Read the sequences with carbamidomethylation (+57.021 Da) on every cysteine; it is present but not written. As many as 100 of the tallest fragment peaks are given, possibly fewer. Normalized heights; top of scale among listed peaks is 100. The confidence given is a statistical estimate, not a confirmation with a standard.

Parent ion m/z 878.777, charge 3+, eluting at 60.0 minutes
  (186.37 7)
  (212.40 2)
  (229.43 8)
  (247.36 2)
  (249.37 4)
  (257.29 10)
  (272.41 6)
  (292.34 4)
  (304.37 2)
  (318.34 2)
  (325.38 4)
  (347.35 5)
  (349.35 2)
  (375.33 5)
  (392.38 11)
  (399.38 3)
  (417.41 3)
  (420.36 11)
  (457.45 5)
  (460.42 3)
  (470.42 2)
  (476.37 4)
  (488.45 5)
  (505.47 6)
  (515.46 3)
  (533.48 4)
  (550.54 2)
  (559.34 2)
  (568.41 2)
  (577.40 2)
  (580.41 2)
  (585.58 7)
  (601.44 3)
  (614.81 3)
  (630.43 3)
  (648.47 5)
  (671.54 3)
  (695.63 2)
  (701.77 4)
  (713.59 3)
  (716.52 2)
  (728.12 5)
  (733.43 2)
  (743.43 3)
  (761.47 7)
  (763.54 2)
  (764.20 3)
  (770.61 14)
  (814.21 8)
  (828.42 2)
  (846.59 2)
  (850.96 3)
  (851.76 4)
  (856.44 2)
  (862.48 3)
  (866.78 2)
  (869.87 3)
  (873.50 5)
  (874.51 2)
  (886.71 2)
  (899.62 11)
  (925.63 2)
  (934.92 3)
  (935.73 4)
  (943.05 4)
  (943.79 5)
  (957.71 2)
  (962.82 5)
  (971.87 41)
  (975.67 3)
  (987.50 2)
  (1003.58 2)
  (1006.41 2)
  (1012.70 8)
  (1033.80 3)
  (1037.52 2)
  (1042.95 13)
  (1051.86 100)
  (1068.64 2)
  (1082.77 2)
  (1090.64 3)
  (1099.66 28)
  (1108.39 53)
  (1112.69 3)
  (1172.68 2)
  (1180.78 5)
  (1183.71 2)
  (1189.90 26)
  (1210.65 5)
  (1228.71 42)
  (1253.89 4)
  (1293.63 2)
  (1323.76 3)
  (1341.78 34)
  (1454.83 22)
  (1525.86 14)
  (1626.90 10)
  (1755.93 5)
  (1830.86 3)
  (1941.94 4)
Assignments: {"y2": 272.41, "y4": 457.45, "y4²⁺": 229.43, "y5": 585.58, "y6": 713.59, "y7": 770.61, "y8": 899.62, "y9": 1012.70, "y10": 1099.66, "y10²⁺": 550.54, "y11": 1228.71, "y12": 1341.78, "y12²⁺": 671.54, "y13": 1454.83, "y13²⁺": 728.12, "y14": 1525.86, "y14²⁺": 763.54, "y15": 1626.90, "y15²⁺": 814.21, "y16": 1755.93, "y17²⁺": 943.05, "y18²⁺": 971.87, "y19²⁺": 1051.86, "y20²⁺": 1108.39, "y21²⁺": 1189.90, "y23²⁺": 1253.89, "b3": 186.37, "b4": 257.29, "b5": 420.36, "b6": 533.48, "b13": 1293.63, "y10-NH3": 1082.77, "b6-H2O": 515.46, "a5": 392.38, "y19-H2O²⁺ or y19-NH3²⁺": 1042.95}
Suggested sequence: GAGAYICGEETALIESLEGKQGKPR
Confidence: firm
Alternative assignments: none
Modifications: only the fixed ones
Elemental formula: C112H184N32O39S
Intensity explained: 73%
Backbone bonds with an ion: 21 of 24
Organism: Pogona vitticeps
Observed mass: 2633.309 Da

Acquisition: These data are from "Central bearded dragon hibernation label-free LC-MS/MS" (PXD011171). Organism(s): Pogona vitticeps. Cleavage enzyme: trypsin. Acquisition instrument: Orbitrap Fusion Lumos. Low-resolution MS/MS; allow 0.5 m/z on fragment masses.